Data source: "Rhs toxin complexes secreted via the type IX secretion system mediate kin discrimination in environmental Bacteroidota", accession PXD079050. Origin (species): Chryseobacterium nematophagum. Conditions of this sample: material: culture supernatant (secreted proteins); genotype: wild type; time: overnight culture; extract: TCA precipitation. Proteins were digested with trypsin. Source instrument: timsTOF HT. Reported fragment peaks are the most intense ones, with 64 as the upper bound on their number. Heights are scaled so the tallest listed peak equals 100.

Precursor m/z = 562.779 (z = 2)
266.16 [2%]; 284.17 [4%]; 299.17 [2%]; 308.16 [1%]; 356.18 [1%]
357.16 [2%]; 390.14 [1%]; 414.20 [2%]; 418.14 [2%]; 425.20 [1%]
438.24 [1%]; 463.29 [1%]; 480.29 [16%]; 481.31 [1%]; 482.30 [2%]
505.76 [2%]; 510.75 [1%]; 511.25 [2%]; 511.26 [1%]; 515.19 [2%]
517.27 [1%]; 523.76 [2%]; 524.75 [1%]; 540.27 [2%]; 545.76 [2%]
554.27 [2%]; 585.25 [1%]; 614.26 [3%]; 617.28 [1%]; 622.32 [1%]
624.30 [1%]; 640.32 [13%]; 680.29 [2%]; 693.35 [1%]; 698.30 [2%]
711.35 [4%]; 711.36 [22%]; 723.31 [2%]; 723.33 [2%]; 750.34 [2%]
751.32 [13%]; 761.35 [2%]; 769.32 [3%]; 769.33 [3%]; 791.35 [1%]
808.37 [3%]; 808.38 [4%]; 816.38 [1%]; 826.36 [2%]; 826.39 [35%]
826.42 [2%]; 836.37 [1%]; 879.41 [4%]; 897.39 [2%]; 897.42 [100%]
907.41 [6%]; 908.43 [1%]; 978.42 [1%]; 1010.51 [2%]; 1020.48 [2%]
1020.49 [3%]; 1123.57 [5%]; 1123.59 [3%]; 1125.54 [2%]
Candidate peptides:
- NIADAC[+57.0215]PVHK - 0.99
PTMs: carbamidomethylation on C6
Calculated monoisotopic mass: 1123.5444 Da
Bonds covered: 7 of 9
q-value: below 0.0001
Source protein: OsmC family peroxiredoxin (D1632_15315, A0A3M7LA79)
Protein positions: 109-118
Residues whose order the peaks leave open: P7-V8, H9-K10
Ions assigned: y2 (284.17) | y4 (480.29) | y5 (640.32) | y6 (711.36) | y6 2+ (356.18) | y7 (826.39) | y8 (897.42) | y9 (1010.51) | y9 2+ (505.76) | b3 (299.17) | b4 (414.20) | y2-H2O (266.16) | y7-H2O (808.38) | y8-H2O (879.41) | precursor-NH3 2+ (554.27) | internal C[+57.0215]PV (357.16) | internal ADAC[+57.0215] (418.14)